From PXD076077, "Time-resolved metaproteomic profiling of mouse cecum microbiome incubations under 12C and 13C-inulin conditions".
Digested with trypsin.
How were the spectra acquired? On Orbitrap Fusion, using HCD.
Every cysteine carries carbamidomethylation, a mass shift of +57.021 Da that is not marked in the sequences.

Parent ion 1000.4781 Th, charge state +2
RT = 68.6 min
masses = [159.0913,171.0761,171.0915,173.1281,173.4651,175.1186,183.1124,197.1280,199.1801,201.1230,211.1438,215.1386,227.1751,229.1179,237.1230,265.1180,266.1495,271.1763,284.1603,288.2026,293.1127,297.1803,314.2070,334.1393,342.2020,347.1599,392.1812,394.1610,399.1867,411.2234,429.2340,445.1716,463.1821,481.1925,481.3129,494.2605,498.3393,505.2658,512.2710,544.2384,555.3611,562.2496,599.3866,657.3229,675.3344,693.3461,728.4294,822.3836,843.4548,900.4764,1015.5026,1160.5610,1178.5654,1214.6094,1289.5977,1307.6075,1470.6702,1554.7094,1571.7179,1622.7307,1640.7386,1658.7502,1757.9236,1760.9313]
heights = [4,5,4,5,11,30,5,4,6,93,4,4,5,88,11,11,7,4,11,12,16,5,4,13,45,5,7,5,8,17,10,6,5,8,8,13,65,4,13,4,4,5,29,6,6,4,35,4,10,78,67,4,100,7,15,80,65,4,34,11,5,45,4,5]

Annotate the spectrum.
175.12 y1, 288.20 y2, 498.34 y4, 599.39 y5, 728.43 y6, 843.45 y7, 900.48 y8, 1015.50 y9, 1178.57 y10, 1307.61 y11, 1470.67 y12, 1571.72 y13, 1658.75 y14, 229.12 b2, 342.20 b3, 429.23 b4, 693.35 b6, 822.38 b7, 271.18 y2-NH3, 481.31 y4-NH3, 1160.56 y10-H2O, 1289.60 y11-H2O, 1640.74 y14-H2O, 411.22 b4-H2O, 512.27 b5-H2O, 675.33 b6-H2O, 201.12 a2, 314.21 a3, 199.18 int. LL-CO, 211.14 int. PI, 227.18 int. LL, 237.12 int. TY-CO, 265.12 int. TY, 293.11 int. YE, 394.16 int. TYE, 481.19 int. STYE

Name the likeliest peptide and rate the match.
DLLSTYEYDGDETPIIR (near certain, 99%)

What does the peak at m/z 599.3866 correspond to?
m/z 599.3866 is assigned as y5, that is, the last 5 residues (TPIIR), charge 1+.

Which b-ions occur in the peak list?
b2, b3, b4, b6 and b7.

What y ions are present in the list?
y1, y2, y4, y5, y6, y7, y8, y9, y10, y11, y12, y13 and y14.